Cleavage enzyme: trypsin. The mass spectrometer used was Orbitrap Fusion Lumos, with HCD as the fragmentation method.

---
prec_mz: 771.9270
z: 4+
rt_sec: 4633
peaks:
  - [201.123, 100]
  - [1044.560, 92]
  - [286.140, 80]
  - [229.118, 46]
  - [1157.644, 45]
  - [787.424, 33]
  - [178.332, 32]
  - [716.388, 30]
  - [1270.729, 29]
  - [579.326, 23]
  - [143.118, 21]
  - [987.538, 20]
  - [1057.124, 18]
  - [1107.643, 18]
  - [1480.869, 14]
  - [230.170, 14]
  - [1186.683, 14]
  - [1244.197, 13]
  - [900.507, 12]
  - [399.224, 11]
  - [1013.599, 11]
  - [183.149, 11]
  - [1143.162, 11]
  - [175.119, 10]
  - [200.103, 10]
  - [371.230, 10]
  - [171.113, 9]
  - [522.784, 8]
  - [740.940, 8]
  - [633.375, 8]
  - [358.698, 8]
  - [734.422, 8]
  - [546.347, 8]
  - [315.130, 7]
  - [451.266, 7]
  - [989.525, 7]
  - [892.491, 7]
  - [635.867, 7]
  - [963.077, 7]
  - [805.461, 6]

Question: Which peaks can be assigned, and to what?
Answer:
* 143.12 = internal-LG-CO
* 171.11 = internal-LG
* 175.12 = y1
* 200.10 = internal-AQ
* 201.12 = a2
* 229.12 = b2
* 230.17 = cleaved tag
* 286.14 = b3
* 315.13 = internal-AQD
* 358.70 = y5 2+
* 371.23 = a4
* 399.22 = b4
* 451.27 = y3
* 522.78 = y9 2+
* 546.35 = internal-STK[TMT6plex]
* 579.33 = y4
* 633.38 = internal-STK[TMT6plex]S
* 635.87 = y11 2+
* 716.39 = y5
* 740.94 = y13 2+
* 787.42 = y6
* 900.51 = y7
* 963.08 = y15 2+
* 987.54 = y8
* 1013.60 = y16 2+
* 1044.56 = y9
* 1057.12 = y17 2+
* 1107.64 = y18 2+
* 1143.16 = y19 2+
* 1157.64 = y10
* 1186.68 = y20 2+
* 1244.20 = y21 2+
* 1270.73 = y11
* 1480.87 = y13

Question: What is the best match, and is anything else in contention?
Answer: DLGLAQDSATSTK[TMT6plex]SPILLGSLAHQIYR (confidence 99%)

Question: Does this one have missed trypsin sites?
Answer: The number of missed sites is 1: after K13.

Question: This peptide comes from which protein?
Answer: 3-hydroxyisobutyrate dehydrogenase, mitochondrial (HIBADH, P31937), residues 285 to 311.